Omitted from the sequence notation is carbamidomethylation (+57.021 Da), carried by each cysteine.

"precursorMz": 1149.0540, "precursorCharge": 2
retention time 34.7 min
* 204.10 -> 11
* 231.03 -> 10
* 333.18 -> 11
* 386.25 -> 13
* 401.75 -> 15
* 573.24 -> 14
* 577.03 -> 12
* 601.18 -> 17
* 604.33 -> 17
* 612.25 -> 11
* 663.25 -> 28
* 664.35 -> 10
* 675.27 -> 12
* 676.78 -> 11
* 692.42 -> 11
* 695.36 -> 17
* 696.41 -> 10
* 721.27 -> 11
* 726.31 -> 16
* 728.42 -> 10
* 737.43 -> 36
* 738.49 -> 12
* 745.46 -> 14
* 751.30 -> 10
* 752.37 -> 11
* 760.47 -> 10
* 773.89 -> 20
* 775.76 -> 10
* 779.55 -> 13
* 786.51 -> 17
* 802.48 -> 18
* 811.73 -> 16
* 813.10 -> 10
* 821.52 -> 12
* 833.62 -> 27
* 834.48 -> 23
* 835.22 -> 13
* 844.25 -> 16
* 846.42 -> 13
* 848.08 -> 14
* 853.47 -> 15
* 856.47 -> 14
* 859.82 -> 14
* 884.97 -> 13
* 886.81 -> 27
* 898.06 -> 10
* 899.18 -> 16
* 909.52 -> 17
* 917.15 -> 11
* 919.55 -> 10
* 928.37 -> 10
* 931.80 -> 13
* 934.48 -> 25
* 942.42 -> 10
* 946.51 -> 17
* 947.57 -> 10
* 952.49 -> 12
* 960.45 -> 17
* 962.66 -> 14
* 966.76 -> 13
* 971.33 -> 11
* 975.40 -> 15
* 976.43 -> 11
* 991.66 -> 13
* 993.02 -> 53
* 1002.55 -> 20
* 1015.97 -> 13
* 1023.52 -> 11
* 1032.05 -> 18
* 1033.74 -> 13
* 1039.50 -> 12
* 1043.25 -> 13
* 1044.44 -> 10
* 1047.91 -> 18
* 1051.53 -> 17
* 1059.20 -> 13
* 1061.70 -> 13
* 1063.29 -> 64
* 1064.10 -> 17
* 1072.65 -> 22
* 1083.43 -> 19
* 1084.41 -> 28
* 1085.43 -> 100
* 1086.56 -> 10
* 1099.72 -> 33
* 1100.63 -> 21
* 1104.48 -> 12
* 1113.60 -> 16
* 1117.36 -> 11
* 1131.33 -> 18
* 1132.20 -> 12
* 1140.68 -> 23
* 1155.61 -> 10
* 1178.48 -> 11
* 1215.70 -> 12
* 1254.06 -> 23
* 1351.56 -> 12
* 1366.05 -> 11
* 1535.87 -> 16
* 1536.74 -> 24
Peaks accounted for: y2 (204.10); y3 (333.18); y6 (604.33); y9 (946.51); y10 (1083.43); y14 (1535.87); y20(2+) (1099.72); b12 (1351.56); b7-17 (745.46); a4 (386.25); a6 (663.25); y9 iso1 (947.57)
Proposed sequence: VPCGYNAPQQVHITQGDVEGK, 90%
Chemical formula: C98H153N29O33S | Precursor error: +1.2 ppm | Matched intensity: 12% | Backbone bonds with an ion: 7 of 20 | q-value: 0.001 | Precursor neutral mass: 2296.093 Da | Order not fixed by the main ion series: P2-A7, P8-V11, I13-Q15, G16-V18, G20-K21

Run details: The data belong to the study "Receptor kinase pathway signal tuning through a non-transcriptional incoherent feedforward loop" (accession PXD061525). Organism of origin: Arabidopsis thaliana. Recorded for this sample: treatment: CLE45 peptide; material: roots; dose: 20 nM; time: 3 h treatment; extract: anti-GFP immunoprecipitate, gel lane 15-250 kDa. Peptides were generated by digestion with trypsin. Tandem mass spectra were obtained on Orbitrap Fusion. The fragment scans are low resolution (about ±0.5 m/z).